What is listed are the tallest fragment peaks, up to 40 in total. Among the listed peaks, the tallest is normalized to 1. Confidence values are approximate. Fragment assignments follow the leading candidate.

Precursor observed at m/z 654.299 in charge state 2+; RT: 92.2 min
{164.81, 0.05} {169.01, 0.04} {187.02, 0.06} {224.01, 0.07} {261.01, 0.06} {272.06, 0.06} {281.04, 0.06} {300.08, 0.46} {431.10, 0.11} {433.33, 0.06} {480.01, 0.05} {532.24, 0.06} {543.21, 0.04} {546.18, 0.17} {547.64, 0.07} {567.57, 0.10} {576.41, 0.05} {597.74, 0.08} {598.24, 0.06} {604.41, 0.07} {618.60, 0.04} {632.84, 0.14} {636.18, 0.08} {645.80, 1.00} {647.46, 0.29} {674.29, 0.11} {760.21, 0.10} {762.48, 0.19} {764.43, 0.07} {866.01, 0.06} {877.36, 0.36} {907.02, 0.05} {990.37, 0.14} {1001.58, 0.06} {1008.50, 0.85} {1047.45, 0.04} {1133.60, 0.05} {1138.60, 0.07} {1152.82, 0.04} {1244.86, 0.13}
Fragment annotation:
433.33  y3
762.48  y6
877.36  y7
1008.50  y8
597.74  y9 2+
300.08  b2
431.10  b3
546.18  b4
647.46  b5
1133.60  b9
990.37  y8-H2O
272.06  a2
Rank 1: IWMDTPMEER [almost certain]
Elemental formula: C56H86N14O18S2
Monoisotopic mass: 1306.5686 Da
Explained intensity: 50%
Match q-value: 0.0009

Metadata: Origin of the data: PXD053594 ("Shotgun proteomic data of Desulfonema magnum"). Species sampled: Desulfonema magnum str. Montpellier. Proteins were proteolysed with trypsin. Analysis was carried out on Bruker Daltonics amaZon series. MS2 resolution: low (0.5 m/z tolerance).